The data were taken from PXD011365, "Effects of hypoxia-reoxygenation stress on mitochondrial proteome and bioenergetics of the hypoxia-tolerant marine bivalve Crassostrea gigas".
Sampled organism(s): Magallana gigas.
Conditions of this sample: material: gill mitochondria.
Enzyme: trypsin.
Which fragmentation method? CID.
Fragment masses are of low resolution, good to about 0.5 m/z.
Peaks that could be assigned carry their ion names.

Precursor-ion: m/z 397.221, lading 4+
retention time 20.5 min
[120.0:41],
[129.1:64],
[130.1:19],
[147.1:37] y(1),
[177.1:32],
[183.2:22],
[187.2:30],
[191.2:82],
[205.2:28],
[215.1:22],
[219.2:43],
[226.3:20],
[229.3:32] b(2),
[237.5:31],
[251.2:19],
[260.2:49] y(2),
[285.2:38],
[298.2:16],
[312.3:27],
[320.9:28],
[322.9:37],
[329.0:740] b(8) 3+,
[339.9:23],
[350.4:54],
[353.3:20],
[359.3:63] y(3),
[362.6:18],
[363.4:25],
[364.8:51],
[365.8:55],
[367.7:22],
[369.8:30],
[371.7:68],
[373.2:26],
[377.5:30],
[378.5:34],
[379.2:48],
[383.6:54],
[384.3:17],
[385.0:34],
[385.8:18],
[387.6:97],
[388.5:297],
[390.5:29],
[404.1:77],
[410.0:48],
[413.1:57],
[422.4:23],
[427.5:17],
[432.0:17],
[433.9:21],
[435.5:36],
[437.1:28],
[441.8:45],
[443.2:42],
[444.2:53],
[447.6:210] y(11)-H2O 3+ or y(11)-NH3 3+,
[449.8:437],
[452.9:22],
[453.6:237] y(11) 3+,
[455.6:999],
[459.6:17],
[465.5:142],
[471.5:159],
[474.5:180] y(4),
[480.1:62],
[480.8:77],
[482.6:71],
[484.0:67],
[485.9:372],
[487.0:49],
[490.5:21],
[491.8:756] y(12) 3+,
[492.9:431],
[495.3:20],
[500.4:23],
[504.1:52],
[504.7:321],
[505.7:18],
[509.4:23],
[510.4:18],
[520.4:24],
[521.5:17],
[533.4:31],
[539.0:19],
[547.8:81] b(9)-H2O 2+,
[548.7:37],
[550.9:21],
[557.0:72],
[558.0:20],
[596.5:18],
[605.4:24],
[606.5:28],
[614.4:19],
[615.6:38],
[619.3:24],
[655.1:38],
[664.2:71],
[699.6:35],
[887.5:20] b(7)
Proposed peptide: LDKEHTYPKDVIK
Confidence: 0.99
Modifications: none; Chemical formula: C72H116N18O22; Theoretical neutral mass: 1584.8512 Da; Backbone bonds with an ion: 8 of 12; Stretches of unproven order: K3-Y7